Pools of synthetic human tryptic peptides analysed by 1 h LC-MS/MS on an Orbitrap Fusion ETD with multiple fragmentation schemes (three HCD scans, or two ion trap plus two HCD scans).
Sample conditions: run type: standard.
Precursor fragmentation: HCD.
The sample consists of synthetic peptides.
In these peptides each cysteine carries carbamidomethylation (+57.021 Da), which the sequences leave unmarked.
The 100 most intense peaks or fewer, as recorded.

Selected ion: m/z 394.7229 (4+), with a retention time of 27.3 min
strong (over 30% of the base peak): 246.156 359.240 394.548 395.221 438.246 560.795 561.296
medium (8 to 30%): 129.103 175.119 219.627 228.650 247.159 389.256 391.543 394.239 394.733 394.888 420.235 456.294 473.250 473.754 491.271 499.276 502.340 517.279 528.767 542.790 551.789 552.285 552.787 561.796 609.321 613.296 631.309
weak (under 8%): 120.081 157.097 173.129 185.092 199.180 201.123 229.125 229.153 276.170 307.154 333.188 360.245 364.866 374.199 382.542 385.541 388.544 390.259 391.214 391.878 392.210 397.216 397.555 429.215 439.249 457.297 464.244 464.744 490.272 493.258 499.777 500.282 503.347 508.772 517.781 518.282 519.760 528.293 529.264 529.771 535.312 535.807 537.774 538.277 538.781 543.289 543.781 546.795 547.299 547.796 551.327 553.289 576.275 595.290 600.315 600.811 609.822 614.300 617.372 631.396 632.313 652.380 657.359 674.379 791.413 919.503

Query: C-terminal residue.
Arginine, symbol R.

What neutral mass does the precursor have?
Applying (m/z − 1.00728) × 4 yields 1574.862 Da.

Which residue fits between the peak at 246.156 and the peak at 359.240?
Spacing 113.084 -> leucine or isoleucine (L/I), residue mass 113.084.

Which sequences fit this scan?
KFLLECKNSPIAR
Match confidence: secure, 99%

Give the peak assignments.
F immonium = 120.081, internal-SP-CO = 157.097, y1 = 175.119, internal-SP = 185.092, y4 2+ = 228.650, y4 2+ isotope = 229.153, y2 = 246.156, y2 isotope = 247.159, b2 = 276.170, y3 = 359.240, y3 isotope = 360.245, b9 3+ = 374.199, b3 = 389.256, b3 isotope = 390.259, y4 = 456.294, y4 isotope = 457.297, y8-H2O 2+ = 464.244, y8-H2O 2+ isotope = 464.744, y8 2+ = 473.250, y8 2+ isotope = 473.754, b4 = 502.340, b4 isotope = 503.347, b8 2+ = 517.279, b8 2+ isotope = 517.781, b8 2+ 2nd isotope = 518.282, y9-H2O 2+ = 528.767, y9-H2O 2+ isotope = 529.264, y9-H2O 2+ 2nd isotope = 529.771, y9 2+ = 537.774, y9 2+ isotope = 538.277, y9 2+ 2nd isotope = 538.781, b9-H2O 2+ = 551.789, b9-NH3 2+ = 552.285, b9-NH3 2+ isotope = 552.787, b9-NH3 2+ 2nd isotope = 553.289, b9 2+ = 560.795, b9 2+ isotope = 561.296, b9 2+ 2nd isotope = 561.796, b10-H2O 2+ = 600.315, b10-NH3 2+ = 600.811, b10 2+ = 609.321, b10 2+ isotope = 609.822, b6 = 791.413, b7 = 919.503

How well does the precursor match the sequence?
Computed m/z 394.7223, giving +1.4 ppm error.

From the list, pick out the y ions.
y1, y2, y3, y4, y8 and y9.